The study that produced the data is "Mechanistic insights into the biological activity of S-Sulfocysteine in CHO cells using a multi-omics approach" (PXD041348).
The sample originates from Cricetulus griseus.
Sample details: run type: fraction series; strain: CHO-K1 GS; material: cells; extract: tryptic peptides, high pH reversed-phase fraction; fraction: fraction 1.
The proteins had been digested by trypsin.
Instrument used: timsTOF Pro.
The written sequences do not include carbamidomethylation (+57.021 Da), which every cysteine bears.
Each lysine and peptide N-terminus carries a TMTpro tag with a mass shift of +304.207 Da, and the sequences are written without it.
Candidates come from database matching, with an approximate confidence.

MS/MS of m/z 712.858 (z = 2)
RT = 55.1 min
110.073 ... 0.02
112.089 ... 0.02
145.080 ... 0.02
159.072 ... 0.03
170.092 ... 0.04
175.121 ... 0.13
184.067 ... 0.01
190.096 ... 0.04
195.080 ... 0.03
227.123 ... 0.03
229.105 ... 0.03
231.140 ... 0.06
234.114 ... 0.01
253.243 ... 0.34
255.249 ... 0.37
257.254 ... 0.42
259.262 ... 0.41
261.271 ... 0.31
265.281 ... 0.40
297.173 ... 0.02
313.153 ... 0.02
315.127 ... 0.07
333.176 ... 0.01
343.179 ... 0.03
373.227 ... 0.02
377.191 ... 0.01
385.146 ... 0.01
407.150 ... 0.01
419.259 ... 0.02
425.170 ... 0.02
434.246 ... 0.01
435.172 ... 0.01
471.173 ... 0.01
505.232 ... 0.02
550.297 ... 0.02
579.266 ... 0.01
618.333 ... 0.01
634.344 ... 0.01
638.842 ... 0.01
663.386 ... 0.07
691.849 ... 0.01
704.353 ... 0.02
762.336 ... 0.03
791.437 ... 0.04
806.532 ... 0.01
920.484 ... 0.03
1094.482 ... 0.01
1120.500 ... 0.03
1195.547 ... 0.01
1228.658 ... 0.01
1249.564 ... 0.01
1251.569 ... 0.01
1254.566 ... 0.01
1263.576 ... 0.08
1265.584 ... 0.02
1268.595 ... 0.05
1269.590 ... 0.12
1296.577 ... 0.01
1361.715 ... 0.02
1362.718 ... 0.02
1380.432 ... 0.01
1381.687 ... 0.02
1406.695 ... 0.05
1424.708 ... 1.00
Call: NMIQETNDR
Reliability: 0.90
Runners-up: none in contention
PTMs: only the fixed ones
Chemical formula: C51[13C]7H98N16[15N]2O21S
Bond coverage: 6 of 8
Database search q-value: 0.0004
From protein: Biogenesis of lysosome-related organelles complex 1 subunit 5 (Bloc1s5, G3HD99)
Location: 83-91
Species: Cricetulus griseus
Labelled peaks: y1 = 175.121, b1 = 419.259, y4 = 505.232, b2 = 550.297, b3 = 663.386, prec-NH3++ = 704.353, y6 = 762.336, b4 = 791.437, b5 = 920.484, prec = 1424.708